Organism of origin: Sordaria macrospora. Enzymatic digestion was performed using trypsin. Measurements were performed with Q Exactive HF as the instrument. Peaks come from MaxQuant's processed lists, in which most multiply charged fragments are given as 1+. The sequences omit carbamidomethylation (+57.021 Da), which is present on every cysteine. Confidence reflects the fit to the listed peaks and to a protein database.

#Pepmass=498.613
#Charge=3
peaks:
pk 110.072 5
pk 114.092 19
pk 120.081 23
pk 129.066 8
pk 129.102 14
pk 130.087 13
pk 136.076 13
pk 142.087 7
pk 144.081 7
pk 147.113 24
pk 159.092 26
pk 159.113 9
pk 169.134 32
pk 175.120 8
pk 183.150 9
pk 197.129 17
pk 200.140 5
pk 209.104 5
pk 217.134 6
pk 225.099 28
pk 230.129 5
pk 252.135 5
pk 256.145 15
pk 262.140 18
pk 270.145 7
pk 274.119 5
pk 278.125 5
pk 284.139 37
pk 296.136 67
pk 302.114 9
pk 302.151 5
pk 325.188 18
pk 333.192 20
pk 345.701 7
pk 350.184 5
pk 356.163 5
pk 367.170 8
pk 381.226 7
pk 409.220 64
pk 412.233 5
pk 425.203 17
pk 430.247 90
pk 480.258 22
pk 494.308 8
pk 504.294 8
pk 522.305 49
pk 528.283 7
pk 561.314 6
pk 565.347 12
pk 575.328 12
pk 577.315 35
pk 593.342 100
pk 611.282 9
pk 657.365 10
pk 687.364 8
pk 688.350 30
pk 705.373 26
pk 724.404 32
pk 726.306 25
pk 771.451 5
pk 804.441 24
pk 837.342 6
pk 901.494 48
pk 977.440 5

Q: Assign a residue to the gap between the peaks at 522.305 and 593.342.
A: A difference of 71.037 is observed; it matches alanine (A), residue mass 71.037.

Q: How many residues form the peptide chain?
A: It contains 13 residues.

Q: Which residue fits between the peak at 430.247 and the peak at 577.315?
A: The separation is 147.068, consistent with phenylalanine (F) at residue mass 147.068.

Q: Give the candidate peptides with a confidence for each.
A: SHALLAPVQFPWK
Match probability: 0.99
Next best: -

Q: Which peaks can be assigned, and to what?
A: 147.113: y(1), 333.192: y(2), 430.247: y(3), 577.315: y(4), 705.373: y(5), 804.441: y(6), 901.494: y(7), 225.099: b(2), 296.136: b(3), 409.220: b(4), 522.305: b(5), 593.342: b(6), 345.701: b(7)²⁺, 129.102: y(1)-H2O, 130.087: y(1)-NH3, 412.233: y(3)-H2O, 688.350: y(5)-NH3, 278.125: b(3)-H2O, 504.294: b(5)-H2O, 575.328: b(6)-H2O, 771.451: b(8)-H2O, 381.226: a(4), 494.308: a(5), 565.347: a(6), 169.134: internal-PV-CO, 197.129: internal-PV, 209.104: internal-HA, 256.145: internal-PW-CO, 284.139: internal-PW, 325.188: internal-PVQ, 110.072: immonium H, 120.081: immonium F, 159.092: immonium W